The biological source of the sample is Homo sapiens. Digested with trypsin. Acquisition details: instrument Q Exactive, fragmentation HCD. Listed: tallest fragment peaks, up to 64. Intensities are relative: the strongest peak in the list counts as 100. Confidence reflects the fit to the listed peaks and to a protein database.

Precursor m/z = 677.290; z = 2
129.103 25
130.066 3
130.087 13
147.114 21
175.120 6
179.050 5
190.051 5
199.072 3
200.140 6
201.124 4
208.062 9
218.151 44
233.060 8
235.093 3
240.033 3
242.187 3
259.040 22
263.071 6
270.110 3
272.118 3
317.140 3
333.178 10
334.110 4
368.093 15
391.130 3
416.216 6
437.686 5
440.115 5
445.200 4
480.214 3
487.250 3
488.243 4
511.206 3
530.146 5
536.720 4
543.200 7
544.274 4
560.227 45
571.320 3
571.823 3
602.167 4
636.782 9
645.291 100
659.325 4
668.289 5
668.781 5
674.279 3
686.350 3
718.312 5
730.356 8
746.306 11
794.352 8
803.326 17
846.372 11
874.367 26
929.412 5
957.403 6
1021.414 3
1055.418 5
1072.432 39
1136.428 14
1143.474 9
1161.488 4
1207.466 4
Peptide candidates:
1) RC(cam)QDWGAM(ox)DAK [firm, 99%]
PTMs: carbamidomethylation on C2 and oxidation on M8; Formula: C54H84N18O19S2; Theoretical neutral mass: 1352.5602 Da; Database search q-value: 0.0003; Order not fixed by the main ion series: R1-C2
Assignments: y1-H2O (129.103), y1-NH3 (130.087), y1 (147.114), y2-H2O (200.140), y2-NH3 (201.124), y2 (218.151), b2 (317.140), y3 (333.178), AM(ox)D internal (334.110), GAM(ox)D internal (391.130), y4-CH4SO (416.216), b7++ (437.686), b3 (445.200), y4 (480.214), y5-CH4SO (487.250), b8++ (511.206), b4-NH3 (543.200), y6-CH4SO (544.274), b4 (560.227), parent-CH4SO++ (645.291), parent-H2O++ (668.289), parent-NH3++ (668.781), a5 (718.312), y7-CH4SO (730.356), b5 (746.306), y7 (794.352), b6 (803.326), a7 (846.372), b7 (874.367), b8-CH4SO (957.403), b9-CH4SO (1072.432), b9 (1136.428), b10-CH4SO (1143.474), b10 (1207.466)